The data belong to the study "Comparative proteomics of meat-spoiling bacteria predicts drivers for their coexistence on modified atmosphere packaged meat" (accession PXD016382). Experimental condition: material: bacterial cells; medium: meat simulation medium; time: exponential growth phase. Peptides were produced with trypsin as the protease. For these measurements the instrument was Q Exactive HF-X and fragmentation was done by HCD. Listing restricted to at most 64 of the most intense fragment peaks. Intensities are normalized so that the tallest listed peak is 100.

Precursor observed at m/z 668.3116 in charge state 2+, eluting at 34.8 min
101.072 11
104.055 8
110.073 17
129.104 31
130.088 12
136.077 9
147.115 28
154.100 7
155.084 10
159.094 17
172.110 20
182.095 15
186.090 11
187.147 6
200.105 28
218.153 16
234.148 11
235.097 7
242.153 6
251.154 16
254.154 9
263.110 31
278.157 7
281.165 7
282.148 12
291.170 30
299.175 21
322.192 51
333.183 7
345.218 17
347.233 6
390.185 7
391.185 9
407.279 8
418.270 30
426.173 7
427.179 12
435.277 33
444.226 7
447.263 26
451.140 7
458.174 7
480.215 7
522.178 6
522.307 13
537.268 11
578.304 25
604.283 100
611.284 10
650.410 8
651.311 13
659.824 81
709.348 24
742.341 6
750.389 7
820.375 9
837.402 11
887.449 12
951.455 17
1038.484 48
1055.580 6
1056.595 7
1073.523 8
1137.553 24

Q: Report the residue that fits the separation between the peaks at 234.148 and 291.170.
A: The step is 57.022; glycine (G) has residue mass 57.021 and matches it.

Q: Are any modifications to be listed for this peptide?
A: Yes, it is modified: cyclisation to pyroglutamate on the N-terminus and oxidation on M7.

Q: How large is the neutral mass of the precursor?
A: That works out to 1334.609 Da: (m/z − 1.00728) × 2.

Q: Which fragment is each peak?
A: 147.115 y1, 234.148 y2, 291.170 y3, 447.263 y5, 578.304 y6, 282.148 b3, 611.284 b6, 129.104 y1-H2O, 130.088 y1-NH3, 604.283 y12-NH3^2, 1038.484 b11-CH4SO, 155.084 a2, 254.154 a3, 101.072 imm Q, 104.055 imm M

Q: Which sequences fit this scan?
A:
1. [Gln->pyro-Glu]-QAVSNQM[Oxidation]MGVGSK [fairly high]
Another precursor seems to contribute: MMWHQNYPTK (2+), giving 345.218 y3, 750.389 y6, 887.449 y7, 1073.523 y8